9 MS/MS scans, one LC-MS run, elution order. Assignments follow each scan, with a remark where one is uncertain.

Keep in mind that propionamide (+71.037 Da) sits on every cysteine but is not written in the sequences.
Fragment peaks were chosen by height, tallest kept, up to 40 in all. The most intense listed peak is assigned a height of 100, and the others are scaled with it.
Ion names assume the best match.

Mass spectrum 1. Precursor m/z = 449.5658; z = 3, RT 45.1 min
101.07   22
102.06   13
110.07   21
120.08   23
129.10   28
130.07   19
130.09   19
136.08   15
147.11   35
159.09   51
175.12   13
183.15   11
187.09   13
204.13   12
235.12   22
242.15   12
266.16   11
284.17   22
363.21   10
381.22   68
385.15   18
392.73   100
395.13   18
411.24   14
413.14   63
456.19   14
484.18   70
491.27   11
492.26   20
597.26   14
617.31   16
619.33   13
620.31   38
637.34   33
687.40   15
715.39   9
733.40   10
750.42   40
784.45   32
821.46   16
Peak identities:
- 101.07: Imm-Q
- 110.07: Imm-H
- 129.10: y(1)-H2O
- 130.09: y(1)-NH3
- 147.11: y(1)
- 159.09: Imm-W
- 235.12: internal PH
- 242.15: internal LQ
- 266.16: y(2)-H2O
- 284.17: y(2)
- 363.21: y(3)-H2O
- 381.22: y(3)
- 411.24: y(7)++
- 413.14: internal Q[-17.0265]DW
- 484.18: internal Q[-17.0265]DWA
- 491.27: y(4)-H2O
- 492.26: y(4)-NH3
- 597.26: b(5)
- 617.31: y(10)++
- 620.31: y(5)-NH3
- 637.34: y(5)
- 733.40: y(6)-NH3
- 750.42: y(6)
- 821.46: y(7)
Call: LQ[-17.0265]DWALQQPHK
Confidence: doubtful
Competing matches: none
Observed mass: 1345.676 Da

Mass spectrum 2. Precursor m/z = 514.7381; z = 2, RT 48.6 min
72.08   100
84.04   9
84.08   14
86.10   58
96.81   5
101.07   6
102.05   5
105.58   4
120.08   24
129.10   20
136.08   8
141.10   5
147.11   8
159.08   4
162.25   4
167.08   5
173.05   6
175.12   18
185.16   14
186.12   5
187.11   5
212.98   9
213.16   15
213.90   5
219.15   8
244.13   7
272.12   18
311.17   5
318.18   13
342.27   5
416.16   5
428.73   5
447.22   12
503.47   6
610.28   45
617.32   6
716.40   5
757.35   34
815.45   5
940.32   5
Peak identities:
- 72.08: Imm-V
- 84.04: Imm-E-H2O
- 102.05: Imm-E
- 120.08: Imm-F
- 136.08: Imm-Y
- 173.05: b(2)
- 175.12: y(1)
- 244.13: a(3)
- 272.12: b(3)
- 318.18: y(2)
- 447.22: y(3)
- 610.28: y(4)
- 757.35: y(5)
Call: GDVFYEE[+14.0157]R
Confidence: fairly confident
Competing matches: none
Molecular formula: C46H65N11O16
Precursor error: +0.6 ppm
Explained intensity: 56%
Observed mass: 1027.462 Da

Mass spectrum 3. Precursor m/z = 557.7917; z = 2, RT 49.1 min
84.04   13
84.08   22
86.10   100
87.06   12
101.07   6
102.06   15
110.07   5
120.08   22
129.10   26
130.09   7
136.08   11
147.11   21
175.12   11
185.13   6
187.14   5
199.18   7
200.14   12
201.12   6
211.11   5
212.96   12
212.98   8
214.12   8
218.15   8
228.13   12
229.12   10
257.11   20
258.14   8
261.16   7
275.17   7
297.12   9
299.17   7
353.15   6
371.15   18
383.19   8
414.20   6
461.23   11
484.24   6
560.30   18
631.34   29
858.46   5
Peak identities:
- 84.04: Imm-E-H2O
- 84.08: Imm-K-NH3
- 86.10: Imm-L/I
- 87.06: Imm-N
- 101.07: Imm-Q
- 102.06: Imm-E
- 129.10: y(1)-H2O
- 130.09: y(1)-NH3
- 147.11: y(1)
- 185.13: internal LA
- 200.14: y(2)-H2O
- 201.12: y(2)-NH3
- 214.12: internal VN
- 218.15: y(2)
- 228.13: internal NL
- 229.12: a(2)
- 257.11: b(2)
- 299.17: internal NLA
- 353.15: b(3)-H2O
- 371.15: b(3)
- 414.20: internal AVQD
- 461.23: y(4)
- 484.24: b(4)
- 560.30: y(5)
- 631.34: y(6)
- 858.46: y(8)
Call: [+27.9949]-EVNLAVQDAK
Confidence: fairly confident
Competing matches: none
Molecular formula: C47H79N13O18
Precursor error: +2.0 ppm
Explained intensity: 77%
Protein match: 4-trimethylaminobutyraldehyde dehydrogenase (ALDH9A1, Q2KJH9)
Location: 50-59
Organism: Bos taurus
Observed mass: 1113.569 Da

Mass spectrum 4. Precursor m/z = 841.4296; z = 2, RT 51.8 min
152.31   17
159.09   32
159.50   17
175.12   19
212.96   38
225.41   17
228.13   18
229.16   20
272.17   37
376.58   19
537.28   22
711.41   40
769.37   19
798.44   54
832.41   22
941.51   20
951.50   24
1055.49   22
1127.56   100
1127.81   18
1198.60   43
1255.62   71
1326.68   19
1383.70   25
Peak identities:
- 175.12: y(1)
- 228.13: b(3)
- 272.17: y(2)
- 537.28: b(8)-H2O
- 711.41: y(7)
- 798.44: y(8)
- 832.41: precursor-H2O++
- 941.51: y(9)
- 1127.56: y(11)
- 1198.60: y(12)
- 1255.62: y(13)
- 1326.68: y(14)
- 1383.70: y(15)
Call: GLGAGAGAGEE[+14.0157]SPAASLPR
Confidence: fairly confident
Competing matches: none
Molecular formula: C70H116N22O26
Precursor error: +0.9 ppm
Explained intensity: 67%
Protein match: Membrane-associated progesterone receptor component 1 (PGRMC2, F6QJJ8)
Location: 103-121
Organism: Bos taurus
Observed mass: 1680.845 Da

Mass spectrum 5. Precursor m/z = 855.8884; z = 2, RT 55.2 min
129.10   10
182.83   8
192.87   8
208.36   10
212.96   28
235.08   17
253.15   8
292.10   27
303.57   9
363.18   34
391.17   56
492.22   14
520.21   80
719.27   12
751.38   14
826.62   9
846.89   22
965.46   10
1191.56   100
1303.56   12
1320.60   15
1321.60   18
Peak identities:
- 235.08: b(2)
- 292.10: b(3)
- 363.18: a(4)
- 391.17: b(4)
- 492.22: a(5)
- 520.21: b(5)
- 751.38: y(6)
- 846.89: precursor-H2O++
- 965.46: y(8)
- 1191.56: y(10)
- 1320.60: y(11)
- 1321.60: y(11) iso1
Call: HN[-17.0265]GVEPEDVVEQYGR
Confidence: tentative
Competing matches: none
Observed mass: 1709.762 Da

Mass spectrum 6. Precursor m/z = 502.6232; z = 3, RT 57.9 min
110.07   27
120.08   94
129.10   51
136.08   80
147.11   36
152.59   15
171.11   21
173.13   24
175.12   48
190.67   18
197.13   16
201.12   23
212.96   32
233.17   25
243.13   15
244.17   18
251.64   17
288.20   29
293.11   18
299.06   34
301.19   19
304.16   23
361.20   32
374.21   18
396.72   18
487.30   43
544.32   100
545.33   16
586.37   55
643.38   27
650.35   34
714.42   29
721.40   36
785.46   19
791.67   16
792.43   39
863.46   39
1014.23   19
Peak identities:
- 175.12: y(1)
- 361.20: b(7)++
- 374.21: y(3)
- 396.72: b(8)++
- 487.30: y(4)
- 544.32: y(5)
- 643.38: y(6)
- 650.35: b(6)
- 714.42: y(7)
- 721.40: b(7)
- 785.46: y(8)
- 792.43: b(8)
- 863.46: b(9)
Call: [+27.9949]-TRPPVAAAAVGLAQR
Confidence: leaning
Competing matches: none
Observed mass: 1504.848 Da

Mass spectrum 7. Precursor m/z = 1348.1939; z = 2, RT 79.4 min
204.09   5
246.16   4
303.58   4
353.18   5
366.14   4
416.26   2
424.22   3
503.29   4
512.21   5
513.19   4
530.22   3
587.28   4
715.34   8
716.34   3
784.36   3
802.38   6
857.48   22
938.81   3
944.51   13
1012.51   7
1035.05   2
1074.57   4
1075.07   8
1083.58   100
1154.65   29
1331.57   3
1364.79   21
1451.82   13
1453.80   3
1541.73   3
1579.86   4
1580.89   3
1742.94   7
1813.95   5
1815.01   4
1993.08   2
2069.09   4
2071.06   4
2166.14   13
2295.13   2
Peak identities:
- 246.16: y(2)
- 353.18: internal PPGT
- 416.26: y(4)
- 424.22: internal PPGTA
- 503.29: y(5)
- 512.21: b(6)-H2O
- 513.19: b(6)-NH3
- 530.22: b(6)
- 587.28: internal PPGTAY
- 857.48: y(9)
- 944.51: y(10)
- 1035.05: y(21)++
- 1074.57: y(22)-H2O++
- 1075.07: y(22)-NH3++
- 1083.58: y(22)++
- 1154.65: y(12)
- 1331.57: b(14)
- 1364.79: y(14)
- 1451.82: y(15)
- 1541.73: b(16)
- 1579.86: y(16)
- 1742.94: y(17)
- 1813.95: y(18)
- 2069.09: y(21)
- 2166.14: y(22)
Call: NTN[+0.9840]AGAPPGTAYQSPLPLSPGSLSAVAR
Confidence: tentative
Competing matches: N[+0.9840]TNAGAPPGTAYQSPLPLSPGSLSAVAR, doubtful
Observed mass: 2694.373 Da

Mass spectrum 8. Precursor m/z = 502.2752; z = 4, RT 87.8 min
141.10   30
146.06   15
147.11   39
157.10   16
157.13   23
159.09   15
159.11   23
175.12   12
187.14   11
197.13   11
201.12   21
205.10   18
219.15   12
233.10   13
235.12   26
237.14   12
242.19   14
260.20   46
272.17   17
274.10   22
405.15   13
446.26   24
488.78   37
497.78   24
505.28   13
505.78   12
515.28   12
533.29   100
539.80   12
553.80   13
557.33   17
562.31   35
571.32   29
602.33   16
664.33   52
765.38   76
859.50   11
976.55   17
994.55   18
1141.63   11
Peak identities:
- 147.11: y(1)
- 201.12: internal VT
- 205.10: internal TM-CO
- 219.15: b(4)-H2O++
- 233.10: internal TM
- 237.14: internal VH
- 242.19: b(2)
- 260.20: y(2)
- 274.10: internal SGE
- 405.15: internal MSGE
- 446.26: y(4)
- 488.78: b(9)-H2O++
- 497.78: b(9)++
- 515.28: y(5)-H2O
- 533.29: y(5)
- 562.31: b(10)-H2O++
- 571.32: b(10)++
- 664.33: y(6)
- 765.38: y(7)
- 976.55: b(9)-H2O
- 994.55: b(9)
- 1141.63: b(10)
Call: IKNVHSTLTFVTMSGELK selected as M+1
Confidence: confident
Competing matches: none
Molecular formula: C89H149N23O27S
Explained intensity: 69%
Protein match: Phenazine biosynthesis-like domain-containing protein (PBLD, Q2HJF4)
Location: 94-111
Organism: Bos taurus
Observed mass: 2005.072 Da (M+1 peak)

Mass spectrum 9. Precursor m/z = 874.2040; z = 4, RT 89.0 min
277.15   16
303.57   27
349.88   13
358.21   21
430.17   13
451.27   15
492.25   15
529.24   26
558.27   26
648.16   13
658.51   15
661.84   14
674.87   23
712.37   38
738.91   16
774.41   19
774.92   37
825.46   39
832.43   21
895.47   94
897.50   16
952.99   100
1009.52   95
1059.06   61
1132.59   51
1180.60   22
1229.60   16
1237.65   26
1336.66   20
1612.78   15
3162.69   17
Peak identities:
- 277.15: internal IY
- 358.21: internal PLF
- 430.17: b(4)-H2O
- 451.27: y(3)
- 529.24: b(5)-H2O
- 674.87: y(11)++
- 738.91: y(12)++
- 774.41: y(13)++
- 825.46: y(21)+++
- 832.43: b(8)
- 895.47: y(15)++
- 952.99: y(16)++
- 1009.52: y(17)++
- 1059.06: y(18)++
- 1132.59: y(19)++
- 1237.65: y(21)++
Call: EGFNVSVVADPLFVLDNQAQAFRPLTPDIYR selected as M+2
Confidence: fairly confident
Competing matches: none
Molecular formula: C160H243N41O47
Explained intensity: 68%
Protein match: long-chain-fatty-acid--CoA ligase (SLC27A5, A6QM10)
Location: 651-681
Organism: Bos taurus
Observed mass: 3492.787 Da (M+2 peak)

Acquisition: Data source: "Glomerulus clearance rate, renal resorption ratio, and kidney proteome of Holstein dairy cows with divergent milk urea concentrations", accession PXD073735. The material is from Bos taurus. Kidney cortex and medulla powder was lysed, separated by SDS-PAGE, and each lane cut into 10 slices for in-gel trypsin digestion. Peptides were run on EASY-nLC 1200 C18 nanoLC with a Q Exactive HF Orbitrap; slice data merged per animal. Experimental condition: strain: German Holstein; material: kidney cortex and medulla; medium: total mixed ration, 15% crude protein. Digested with trypsin. Analysis was carried out on Q Exactive HF.